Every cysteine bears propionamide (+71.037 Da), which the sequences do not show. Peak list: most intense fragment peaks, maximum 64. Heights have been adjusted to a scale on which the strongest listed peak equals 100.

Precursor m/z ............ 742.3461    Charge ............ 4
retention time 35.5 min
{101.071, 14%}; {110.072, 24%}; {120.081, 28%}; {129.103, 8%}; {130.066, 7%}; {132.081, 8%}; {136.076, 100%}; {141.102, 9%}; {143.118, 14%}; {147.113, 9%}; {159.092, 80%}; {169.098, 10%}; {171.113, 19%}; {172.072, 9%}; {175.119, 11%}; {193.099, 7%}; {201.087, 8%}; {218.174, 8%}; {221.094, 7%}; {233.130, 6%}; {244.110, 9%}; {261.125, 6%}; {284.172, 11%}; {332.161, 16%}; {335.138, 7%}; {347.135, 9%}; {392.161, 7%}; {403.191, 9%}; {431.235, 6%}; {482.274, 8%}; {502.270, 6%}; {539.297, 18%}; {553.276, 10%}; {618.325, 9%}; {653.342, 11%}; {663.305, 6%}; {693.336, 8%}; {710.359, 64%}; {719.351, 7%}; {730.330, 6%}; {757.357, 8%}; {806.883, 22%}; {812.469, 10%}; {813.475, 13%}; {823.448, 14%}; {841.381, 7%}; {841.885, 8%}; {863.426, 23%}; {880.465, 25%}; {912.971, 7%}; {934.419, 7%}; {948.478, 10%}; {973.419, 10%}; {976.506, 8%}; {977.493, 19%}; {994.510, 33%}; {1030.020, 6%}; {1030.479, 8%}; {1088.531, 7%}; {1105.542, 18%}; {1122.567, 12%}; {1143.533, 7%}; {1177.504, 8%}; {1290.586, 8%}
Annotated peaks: 136.076 is Y immonium, 159.092 is W immonium, 710.359 is y7, 994.510 is y10, 120.081 is F immonium, 880.465 is y9, 110.072 is H immonium, 863.426 is y9-NH3, 977.493 is y10-NH3, 171.113 is b2, 539.297 is y5, 1105.542 is y11-NH3, 823.448 is y8, 101.071 is Q immonium, 143.118 is a2, 1122.567 is y11, 653.342 is y6, 284.172 is y2, 553.276 is y11-NH3++, 147.113 is y1, 244.110 is int. GW, 172.072 is int. GN, 841.885 is b15++ isotope, 1290.586 is b11, 693.336 is y7-NH3, 976.506 is y10-H2O, 482.274 is y4, 129.103 is y1-H2O, 757.357 is y15++, 1143.533 is b10, 193.099 is int. YG-CO, 221.094 is int. YG, 841.381 is b15++, 335.138 is int. YGN, 233.130 is y4-NH3++, 663.305 is y13-NH3++
Potential peptides: {"LGWSQYHDVGFYGNGYQNGIGNGPTHK": "99%"}
Mods: none
Molecular formula: C134H184N38O40
Monoisotopic mass: 2965.3532 Da
Explained intensity: 73%
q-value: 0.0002
Measured neutral mass: 2965.355 Da
Order not shown by the fragments: L1-G2, W3-G10, G13-G15, P24-T25

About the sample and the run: The proteins were cleaved with trypsin. Source instrument: Q Exactive.